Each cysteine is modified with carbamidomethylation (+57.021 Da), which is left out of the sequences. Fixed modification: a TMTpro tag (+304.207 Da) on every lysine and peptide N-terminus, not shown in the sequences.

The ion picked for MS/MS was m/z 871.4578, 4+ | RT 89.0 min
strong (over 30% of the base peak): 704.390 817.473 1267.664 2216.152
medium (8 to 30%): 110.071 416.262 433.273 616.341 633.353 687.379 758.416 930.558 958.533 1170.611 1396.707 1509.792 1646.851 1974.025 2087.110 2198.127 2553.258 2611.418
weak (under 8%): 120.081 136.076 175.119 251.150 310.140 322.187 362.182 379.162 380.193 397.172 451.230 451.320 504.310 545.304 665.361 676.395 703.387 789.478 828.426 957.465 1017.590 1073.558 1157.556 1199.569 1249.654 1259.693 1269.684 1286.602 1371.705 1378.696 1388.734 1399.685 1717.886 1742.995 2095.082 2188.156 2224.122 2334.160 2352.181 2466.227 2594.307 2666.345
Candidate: QAEAILSNQEYTLAHLEPPDSLAAAEAGIR
Reliability: almost certain
Not ruled out: none close
Elemental formula: C146[13C]7H245N39[15N]2O51
Mass error: +0.2 ppm
Explained intensity: 91%
Neutral mass: 3481.802 Da
Labelled peaks:
mz,ion
110.071,immonium H
136.076,immonium Y
175.119,y(1)
251.150,int HL
310.140,int PPD
322.187,int LAH
362.182,int HLE-H2O
380.193,int HLE
397.172,int PPDS
416.262,y(4)
433.273,b(1)
451.230,int AHLE
504.310,b(2)
545.304,y(5)
616.341,y(6)
633.353,b(3)
676.395,a(4)
687.379,y(7)
704.390,b(4)
758.416,y(8)
789.478,a(5)
817.473,b(5)
930.558,b(6)
958.533,y(10)
1017.590,b(7)
1073.558,y(11)
1170.611,y(12)
1249.654,y(13)-H2O
1259.693,b(9)
1267.664,y(13)
1371.705,b(10)-NH3
1378.696,y(14)-H2O
1388.734,b(10)
1396.707,y(14)
1509.792,y(15)
1646.851,y(16)
1717.886,y(17)
1974.025,b(15)
2087.110,b(16)
2095.082,y(20)
2188.156,a(17)
2198.127,b(17)-H2O
2216.152,b(17)
2224.122,y(21)
2334.160,y(22)-H2O
2352.181,y(22)
2466.227,y(23)
2553.258,y(24)
2594.307,b(21)-H2O
2666.345,y(25)

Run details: The sample was prepared from Rattus norvegicus. Recorded for this sample: material: hippocampus; time: young adult (8 weeks old at start); tmt mix: ethanol gavage and water gavage rats; fraction: 17. The digesting enzyme was trypsin. Acquisition instrument: Q Exactive HF.